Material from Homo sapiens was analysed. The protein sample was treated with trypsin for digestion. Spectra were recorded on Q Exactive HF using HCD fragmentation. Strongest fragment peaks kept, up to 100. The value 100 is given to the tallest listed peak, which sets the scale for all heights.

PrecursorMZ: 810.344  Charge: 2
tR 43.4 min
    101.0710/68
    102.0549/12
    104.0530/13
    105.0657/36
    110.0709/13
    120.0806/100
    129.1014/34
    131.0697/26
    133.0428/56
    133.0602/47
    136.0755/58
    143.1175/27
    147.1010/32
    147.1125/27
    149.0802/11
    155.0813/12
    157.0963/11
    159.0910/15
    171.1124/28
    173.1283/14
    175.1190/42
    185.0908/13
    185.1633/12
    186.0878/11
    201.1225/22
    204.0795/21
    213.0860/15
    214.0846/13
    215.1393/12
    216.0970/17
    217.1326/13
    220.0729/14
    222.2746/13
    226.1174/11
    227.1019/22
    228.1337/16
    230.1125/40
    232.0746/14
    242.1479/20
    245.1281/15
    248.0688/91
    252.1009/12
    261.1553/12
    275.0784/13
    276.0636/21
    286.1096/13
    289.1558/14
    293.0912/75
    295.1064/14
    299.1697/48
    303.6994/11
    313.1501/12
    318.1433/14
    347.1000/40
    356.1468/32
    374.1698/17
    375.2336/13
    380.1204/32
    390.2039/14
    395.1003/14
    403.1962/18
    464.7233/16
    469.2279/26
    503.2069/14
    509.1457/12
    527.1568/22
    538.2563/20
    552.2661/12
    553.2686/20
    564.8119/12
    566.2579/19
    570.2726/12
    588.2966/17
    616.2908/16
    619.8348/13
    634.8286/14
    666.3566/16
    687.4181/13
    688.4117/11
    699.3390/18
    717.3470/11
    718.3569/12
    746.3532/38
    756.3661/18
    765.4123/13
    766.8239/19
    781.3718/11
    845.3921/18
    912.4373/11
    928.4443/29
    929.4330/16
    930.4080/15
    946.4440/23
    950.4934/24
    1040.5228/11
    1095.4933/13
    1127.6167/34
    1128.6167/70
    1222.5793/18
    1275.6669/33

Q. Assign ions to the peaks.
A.
* 133.0602 = y(1) +N
* 293.0912 = y(2) +C(cam)
* 380.1204 = y(3) +S
* 527.1568 = y(4) +M(ox)
* 245.1281 = b(2) +FP
* 374.1698 = b(3) +E
* 503.2069 = b(4) +E
* 616.2908 = b(5) +L
* 717.3470 = b(6) +T
* 845.3921 = b(7) +Q
* 946.4440 = b(8) +T
* 275.0784 = y(2)-H2O
* 276.0636 = y(2)-NH3
* 509.1457 = y(4)-H2O
* 699.3390 = b(6)-H2O
* 928.4443 = b(8)-H2O
* 929.4330 = b(8)-NH3
* 217.1326 = a(2)
* 588.2966 = a(5)
* 356.1468 = PEE internal
* 469.2279 = PEEL internal
* 570.2726 = PEELT internal
* 101.0710 = imm(Q)
* 102.0549 = imm(E)
* 104.0530 = imm(M)
* 120.0806 = imm(F)
* 133.0428 = imm(C(cam))

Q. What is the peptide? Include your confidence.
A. FPEELTQTFM(ox)SC(cam)N (99%)